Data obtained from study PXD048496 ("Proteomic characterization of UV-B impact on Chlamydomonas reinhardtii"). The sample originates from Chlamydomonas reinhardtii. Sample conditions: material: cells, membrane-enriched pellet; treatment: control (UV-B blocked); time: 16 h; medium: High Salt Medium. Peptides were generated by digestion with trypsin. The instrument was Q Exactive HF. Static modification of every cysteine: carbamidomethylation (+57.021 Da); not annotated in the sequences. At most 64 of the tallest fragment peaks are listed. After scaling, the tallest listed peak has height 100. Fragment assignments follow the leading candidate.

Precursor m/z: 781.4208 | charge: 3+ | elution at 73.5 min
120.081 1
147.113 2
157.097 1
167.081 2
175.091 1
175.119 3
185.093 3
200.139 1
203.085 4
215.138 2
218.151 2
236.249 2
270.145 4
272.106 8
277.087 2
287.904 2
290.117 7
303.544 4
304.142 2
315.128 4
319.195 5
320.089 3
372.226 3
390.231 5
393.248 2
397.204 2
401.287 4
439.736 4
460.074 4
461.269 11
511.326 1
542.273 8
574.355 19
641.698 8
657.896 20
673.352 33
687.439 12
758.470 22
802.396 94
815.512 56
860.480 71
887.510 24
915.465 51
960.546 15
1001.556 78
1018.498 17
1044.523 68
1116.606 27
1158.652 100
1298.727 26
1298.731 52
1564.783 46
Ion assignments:
| m/z | ion |
|---|---|
| 147.11 | y1 |
| 218.15 | y2 |
| 319.20 | y3 |
| 390.23 | y4 |
| 461.27 | y5 |
| 574.36 | y6 |
| 687.44 | y7 |
| 758.47 | y8 |
| 887.51 | y9 |
| 1001.56 | y10 |
| 1298.73 | y13 |
| 673.35 | b7 |
| 802.40 | b8 |
| 915.47 | b9 |
| 1044.52 | b10 |
| 200.14 | y2-H2O |
| 372.23 | y4-H2O |
| 157.10 | PS-CO internal |
| 167.08 | PS-H2O internal |
| 185.09 | PS internal |
| 315.13 | NEA internal |
Suggested sequence: KSSADAIEIEPSINEALLAATAK, probability 0.99
Precursor error: +1.2 ppm
Share of listed intensity explained: 52%
Backbone bonds with an ion: 14 of 22
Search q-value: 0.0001
Source protein: AAA+ ATPase domain-containing protein (CHLRE_03g144967v5, A0A2K3DV76)
Protein's organism: Chlamydomonas reinhardtii
Residues the ladder does not order: K1-I7, P11-I13